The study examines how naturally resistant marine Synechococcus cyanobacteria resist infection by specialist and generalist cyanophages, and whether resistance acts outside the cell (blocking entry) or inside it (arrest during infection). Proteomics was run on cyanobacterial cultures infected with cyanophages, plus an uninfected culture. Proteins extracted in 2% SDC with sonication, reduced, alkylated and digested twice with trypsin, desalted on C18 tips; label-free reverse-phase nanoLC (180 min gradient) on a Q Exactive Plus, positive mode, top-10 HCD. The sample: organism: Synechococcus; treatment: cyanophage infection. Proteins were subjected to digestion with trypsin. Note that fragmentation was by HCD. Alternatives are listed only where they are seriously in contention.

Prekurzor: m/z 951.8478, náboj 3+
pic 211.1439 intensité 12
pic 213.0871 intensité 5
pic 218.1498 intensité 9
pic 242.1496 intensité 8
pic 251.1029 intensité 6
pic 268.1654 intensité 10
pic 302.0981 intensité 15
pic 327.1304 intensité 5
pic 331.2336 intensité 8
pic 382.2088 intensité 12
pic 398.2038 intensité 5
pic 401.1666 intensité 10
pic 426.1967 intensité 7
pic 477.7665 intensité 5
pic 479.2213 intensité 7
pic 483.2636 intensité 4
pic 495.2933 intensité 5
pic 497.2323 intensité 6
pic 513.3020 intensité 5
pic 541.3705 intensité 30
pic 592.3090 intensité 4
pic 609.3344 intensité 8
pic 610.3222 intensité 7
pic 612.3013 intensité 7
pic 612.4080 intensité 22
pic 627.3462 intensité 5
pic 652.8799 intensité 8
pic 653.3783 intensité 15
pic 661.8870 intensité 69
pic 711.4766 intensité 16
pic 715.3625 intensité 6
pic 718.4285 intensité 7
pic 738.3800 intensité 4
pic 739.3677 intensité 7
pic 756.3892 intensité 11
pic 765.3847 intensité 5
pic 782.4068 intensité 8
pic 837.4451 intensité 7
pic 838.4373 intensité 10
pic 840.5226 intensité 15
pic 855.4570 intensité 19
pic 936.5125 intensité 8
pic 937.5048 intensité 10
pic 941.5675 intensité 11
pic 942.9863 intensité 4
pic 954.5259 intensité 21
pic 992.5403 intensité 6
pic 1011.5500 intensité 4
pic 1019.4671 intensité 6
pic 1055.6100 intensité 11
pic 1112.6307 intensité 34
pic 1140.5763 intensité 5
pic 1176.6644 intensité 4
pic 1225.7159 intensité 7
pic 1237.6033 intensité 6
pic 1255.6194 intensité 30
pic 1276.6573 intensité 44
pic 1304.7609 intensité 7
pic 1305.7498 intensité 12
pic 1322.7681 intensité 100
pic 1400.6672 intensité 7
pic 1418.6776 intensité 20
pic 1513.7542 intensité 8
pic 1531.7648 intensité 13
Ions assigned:
ion	m/z
y(13)	1322.7681
y(13)++	661.8870
y(11)	1112.6307
b(13)	1255.6194
y(5)	541.3705
y(6)	612.4080
b(10)	954.5259
b(14)	1418.6776
b(9)	855.4570
y(7)	711.4766
y(8)	840.5226
int(GED)	302.0981
y(13)-NH3++	653.3783
b(15)	1531.7648
int(LP)	211.1439
b(4)-H2O	382.2088
y(13)-NH3	1305.7498
y(10)	1055.6100
b(8)	756.3892
y(9)	941.5675
int(PLG)	268.1654
b(10)-NH3	937.5048
b(9)-NH3	838.4373
int(VGED)	401.1666
y(2)	218.1498
y(13)-H2O++	652.8799
y(3)	331.2336
b(10)-H2O	936.5125
b(7)-H2O	609.3344
b(15)-H2O	1513.7542
b(2)	242.1496
y(12)	1225.7159
y(13)-H2O	1304.7609
b(9)-H2O	837.4451
b(8)-NH3	739.3677
b(14)-H2O	1400.6672
y(14)++	718.4285
int(PLGNTE)	612.3013
b(7)-NH3	610.3222
b(13)-H2O	1237.6033
b(7)	627.3462
b(5)	513.3020
b(5)-H2O	495.2933
b(8)-H2O	738.3800
b(11)	1011.5500
First choice: QLASLGGEVVGEDYLPLGNTEVAPIIAK
Conf.: firm
Modifications: none; Formula: C128H209N31O42; Calculated monoisotopic mass: 2852.5171 Da; Share of listed intensity explained: 82%; Cleavages seen: 20 of 27; Observed mass: 2852.522 Da; Peptide ends: one end was not made by the enzyme